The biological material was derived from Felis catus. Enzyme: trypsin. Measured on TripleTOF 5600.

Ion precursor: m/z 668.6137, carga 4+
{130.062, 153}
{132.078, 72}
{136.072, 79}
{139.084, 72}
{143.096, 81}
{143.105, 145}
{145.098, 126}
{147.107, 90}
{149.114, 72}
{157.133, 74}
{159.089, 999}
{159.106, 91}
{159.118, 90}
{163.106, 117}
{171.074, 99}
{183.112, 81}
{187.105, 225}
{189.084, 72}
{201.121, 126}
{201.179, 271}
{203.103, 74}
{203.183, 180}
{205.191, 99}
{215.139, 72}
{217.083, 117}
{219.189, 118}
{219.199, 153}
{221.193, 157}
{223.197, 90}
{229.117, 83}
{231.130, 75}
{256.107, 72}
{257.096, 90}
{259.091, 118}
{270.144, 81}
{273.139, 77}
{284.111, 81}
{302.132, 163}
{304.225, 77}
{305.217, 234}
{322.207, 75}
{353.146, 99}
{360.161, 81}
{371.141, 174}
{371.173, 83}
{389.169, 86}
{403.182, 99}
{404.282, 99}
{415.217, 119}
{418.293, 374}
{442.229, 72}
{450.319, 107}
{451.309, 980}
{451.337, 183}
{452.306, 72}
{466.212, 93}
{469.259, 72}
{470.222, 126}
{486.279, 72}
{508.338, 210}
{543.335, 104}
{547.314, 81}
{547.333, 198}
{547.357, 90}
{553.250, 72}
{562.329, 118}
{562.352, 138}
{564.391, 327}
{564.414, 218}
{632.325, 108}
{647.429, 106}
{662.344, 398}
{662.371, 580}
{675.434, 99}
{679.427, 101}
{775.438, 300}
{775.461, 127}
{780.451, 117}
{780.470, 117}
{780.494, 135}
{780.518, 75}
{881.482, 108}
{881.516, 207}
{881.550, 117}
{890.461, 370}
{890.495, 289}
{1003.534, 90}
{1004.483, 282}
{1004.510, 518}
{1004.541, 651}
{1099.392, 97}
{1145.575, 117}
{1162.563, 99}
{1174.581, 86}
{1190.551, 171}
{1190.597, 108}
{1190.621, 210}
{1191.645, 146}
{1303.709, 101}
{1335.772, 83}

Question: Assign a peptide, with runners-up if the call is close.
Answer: (itraq8)-LEDIDNWISVDSVTSEIK(itraq8)
Certainty: confident, 99%

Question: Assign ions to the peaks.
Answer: y1+ +K(itraq8) at 451.309, y2+ +I at 564.391, y4+ +SE at 780.470, y5+ +T at 881.516, b1+ +(itraq8)-L at 418.293, b2+ +E at 547.333, b3+ +D at 662.371, b4+ +I at 775.461, b5+ +D at 890.461, b6+ +N at 1004.510, b7+ +W at 1190.597, b8+ +I at 1303.709, y3-H2O+ at 675.434, int SVD at 302.132, int ISVD at 415.217, imm W at 159.089